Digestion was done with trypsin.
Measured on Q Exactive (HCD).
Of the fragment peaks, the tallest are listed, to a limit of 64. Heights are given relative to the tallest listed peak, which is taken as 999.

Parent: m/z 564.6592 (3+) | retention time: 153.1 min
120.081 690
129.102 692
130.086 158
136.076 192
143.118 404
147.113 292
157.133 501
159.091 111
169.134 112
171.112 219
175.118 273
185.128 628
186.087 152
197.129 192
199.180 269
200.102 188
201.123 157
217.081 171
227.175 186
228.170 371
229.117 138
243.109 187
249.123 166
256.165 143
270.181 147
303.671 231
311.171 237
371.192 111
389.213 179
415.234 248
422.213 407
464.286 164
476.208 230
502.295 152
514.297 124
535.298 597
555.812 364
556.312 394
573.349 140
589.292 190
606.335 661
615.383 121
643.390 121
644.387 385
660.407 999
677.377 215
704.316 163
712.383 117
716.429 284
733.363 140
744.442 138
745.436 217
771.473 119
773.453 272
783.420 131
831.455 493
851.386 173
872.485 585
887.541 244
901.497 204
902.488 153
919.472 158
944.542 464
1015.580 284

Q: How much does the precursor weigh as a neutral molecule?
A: M = (m/z − 1.00728) × 3 = 1690.956 Da.

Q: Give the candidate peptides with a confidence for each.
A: {"HAAAAIAAQNIPVFAVK": "very high"}

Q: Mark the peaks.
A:
y6: 660.407
y1-H2O: 129.102
imm(F): 120.081
b7: 606.335
b6: 535.298
b5: 422.213
y2-H2O: 228.170
y1: 147.113
int. PVFA: 415.234
y8: 887.541
b7²⁺: 303.671
b8: 677.377
y4: 464.286
y1-NH3: 130.086
b10: 919.472
int. AAI: 256.165

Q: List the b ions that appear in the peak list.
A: b5, b6, b7, b8 and b10.

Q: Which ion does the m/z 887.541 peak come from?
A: The ion observed at m/z 887.541 is y8. It represents the last 8 residues (NIPVFAVK), charge 1+.

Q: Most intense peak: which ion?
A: The signal at m/z 660.407 corresponds to y6, namely the last 6 residues (PVFAVK), charge 1+.